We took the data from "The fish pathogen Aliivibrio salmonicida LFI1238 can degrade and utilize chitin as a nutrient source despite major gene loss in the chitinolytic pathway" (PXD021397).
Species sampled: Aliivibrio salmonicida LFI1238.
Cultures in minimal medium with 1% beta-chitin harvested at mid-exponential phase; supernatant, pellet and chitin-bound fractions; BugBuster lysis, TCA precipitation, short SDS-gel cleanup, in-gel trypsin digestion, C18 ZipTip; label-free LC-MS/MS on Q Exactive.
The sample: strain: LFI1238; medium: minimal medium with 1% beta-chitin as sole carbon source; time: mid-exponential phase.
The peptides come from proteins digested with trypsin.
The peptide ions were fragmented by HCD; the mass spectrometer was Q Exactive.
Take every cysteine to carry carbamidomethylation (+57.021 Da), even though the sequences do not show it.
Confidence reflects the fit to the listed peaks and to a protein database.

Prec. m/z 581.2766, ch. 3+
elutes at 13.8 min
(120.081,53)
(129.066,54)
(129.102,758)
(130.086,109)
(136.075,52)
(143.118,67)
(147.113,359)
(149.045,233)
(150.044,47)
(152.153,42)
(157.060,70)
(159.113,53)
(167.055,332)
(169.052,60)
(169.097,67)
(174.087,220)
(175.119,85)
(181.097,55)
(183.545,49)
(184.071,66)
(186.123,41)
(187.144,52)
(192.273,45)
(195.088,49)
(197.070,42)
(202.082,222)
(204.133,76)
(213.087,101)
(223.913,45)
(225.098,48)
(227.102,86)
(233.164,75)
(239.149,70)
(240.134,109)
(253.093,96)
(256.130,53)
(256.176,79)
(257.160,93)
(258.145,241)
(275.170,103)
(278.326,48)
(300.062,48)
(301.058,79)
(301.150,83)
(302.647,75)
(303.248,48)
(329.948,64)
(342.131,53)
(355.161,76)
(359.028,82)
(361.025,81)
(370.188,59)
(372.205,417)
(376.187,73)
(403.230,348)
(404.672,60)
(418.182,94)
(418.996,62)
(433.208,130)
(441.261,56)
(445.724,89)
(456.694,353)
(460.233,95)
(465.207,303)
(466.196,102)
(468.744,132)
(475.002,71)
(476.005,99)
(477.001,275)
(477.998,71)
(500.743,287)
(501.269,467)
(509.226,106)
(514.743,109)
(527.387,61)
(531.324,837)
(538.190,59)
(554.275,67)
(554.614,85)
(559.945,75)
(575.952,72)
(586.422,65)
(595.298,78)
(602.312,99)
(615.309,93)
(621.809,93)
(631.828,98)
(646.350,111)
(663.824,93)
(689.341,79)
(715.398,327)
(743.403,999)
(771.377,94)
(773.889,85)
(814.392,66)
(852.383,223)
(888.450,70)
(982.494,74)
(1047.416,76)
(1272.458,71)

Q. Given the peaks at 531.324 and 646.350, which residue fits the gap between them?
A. They sit 115.026 apart, and that matches aspartate (D) (residue mass 115.027).

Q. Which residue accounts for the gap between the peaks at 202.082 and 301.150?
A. The spacing comes out at 99.068. That corresponds to valine (V), residue mass 99.068.

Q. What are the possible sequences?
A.
1. NSVDHGIEM[Oxidation]PDVREK (0.99)

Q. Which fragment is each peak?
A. 129.10 [y1-H2O+]; 130.09 [y1-NH3+]; 147.11 [y1+]; 174.09 [a2+]; 184.07 [b2-H2O+]; 202.08 [b2+]; 257.16 [y4-H2O++]; 258.15 [y2-H2O+]; 301.15 [b3+]; 372.21 [y6++]; 418.18 [b8-NH3++]; 445.72 [y7++]; 531.32 [y4+]; 559.95 [precursor-CH4SO+++]; 595.30 [y10++]; 631.83 [y11-CH4SO++]; 646.35 [y5+]; 663.82 [y11++]; 743.40 [y6+]; 814.39 [y14++]; 852.38 [b8+]

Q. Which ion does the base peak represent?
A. Ion y6+ is the peak at m/z 743.403: the last 6 residues (PDVREK), charge 1+.